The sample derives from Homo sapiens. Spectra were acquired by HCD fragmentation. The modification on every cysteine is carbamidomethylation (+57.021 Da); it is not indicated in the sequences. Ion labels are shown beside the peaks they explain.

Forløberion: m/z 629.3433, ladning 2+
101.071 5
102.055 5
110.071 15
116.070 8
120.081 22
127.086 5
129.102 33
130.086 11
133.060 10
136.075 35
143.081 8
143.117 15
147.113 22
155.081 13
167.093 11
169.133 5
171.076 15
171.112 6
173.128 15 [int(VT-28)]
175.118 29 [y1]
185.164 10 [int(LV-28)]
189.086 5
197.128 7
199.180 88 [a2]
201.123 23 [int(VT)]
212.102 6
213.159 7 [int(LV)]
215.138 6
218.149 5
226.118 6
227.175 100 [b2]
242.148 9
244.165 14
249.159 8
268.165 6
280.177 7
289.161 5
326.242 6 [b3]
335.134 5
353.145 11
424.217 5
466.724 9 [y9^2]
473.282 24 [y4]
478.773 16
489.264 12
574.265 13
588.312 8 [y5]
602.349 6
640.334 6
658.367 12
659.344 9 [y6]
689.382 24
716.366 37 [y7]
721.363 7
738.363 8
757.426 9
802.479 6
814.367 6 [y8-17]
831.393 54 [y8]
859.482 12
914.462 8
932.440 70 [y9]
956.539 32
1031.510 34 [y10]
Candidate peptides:
1. LLVTN[+0.9840]GADNALR | 99%
Elemental formula: C53H92N16O19 | Calculated mass: 1256.6725 Da | Source protein: WD repeat-containing protein 36 (WDR36, Q8NI36) | Organism: Homo sapiens | Stretches of unproven order: N9-L11